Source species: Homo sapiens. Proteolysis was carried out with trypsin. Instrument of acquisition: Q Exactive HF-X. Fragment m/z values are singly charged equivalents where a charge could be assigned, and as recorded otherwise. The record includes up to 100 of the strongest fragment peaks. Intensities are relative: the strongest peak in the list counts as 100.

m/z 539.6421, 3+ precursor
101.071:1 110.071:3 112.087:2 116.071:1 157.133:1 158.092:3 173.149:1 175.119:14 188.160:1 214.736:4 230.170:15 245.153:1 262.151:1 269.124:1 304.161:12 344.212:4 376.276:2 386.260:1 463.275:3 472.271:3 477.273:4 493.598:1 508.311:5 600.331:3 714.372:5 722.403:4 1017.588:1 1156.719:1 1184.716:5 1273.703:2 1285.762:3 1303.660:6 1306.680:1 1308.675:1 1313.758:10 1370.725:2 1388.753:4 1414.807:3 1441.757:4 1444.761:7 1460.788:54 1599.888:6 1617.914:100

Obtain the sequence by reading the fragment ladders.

For the precursor at m/z 539.6421 in charge state 3+, the neutral mass is 1615.904 Da.

With water plus a proton (19.018) as the starting point, the y ladder from the C-terminus reads:
y1 175.119: +156.101 = R
y2 304.161: +129.042 = E
y 1017.588: +713.427 = residues left unassigned
y 1273.703: +256.115 = possibly Q + Q
From the final y ion to the whole peptide (MH+): 343.21 = N with the terminal +229.16

The b ladder begins at 1.007 (a proton) and is read from the N-terminus:
b1 344.212: +343.205 = N with the terminal +229.16
b2 472.271: +128.059 = Q
b3 600.331: +128.060 = Q
b4 714.372: +114.041 = N
b6 1184.716: +470.344 = tentatively K(+229.16) + L/I, order unknown
b7 1313.758: +129.042 = E
Delta mass, final b ion to full peptide (MH+ minus water): 285.14 = tentatively E + R, or V + W, order unknown

So far the sequence reads (tmt)-NQQN[470.344 Da]EER, with masses in place of the unread parts.

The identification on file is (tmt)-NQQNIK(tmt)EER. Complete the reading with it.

IK(tmt) weighs 470.342, for the gap of 470.344.
The peptide's calculated mass is 1615.905 Da.

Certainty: confident, 99%
Explained peaks: 230.17 (whole tag), 175.12 (y1), 304.16 (y2), 1313.76 (b7), 1184.72 (b6), 714.37 (b4), 344.21 (b1), 472.27 (b2), 600.33 (b3), 1285.76 (a7), 158.09 (y1-NH3), 112.09 (immonium R-NH3), 1273.70 (y8), 101.07 (immonium Q), 1156.72 (a6), 1017.59 (y6)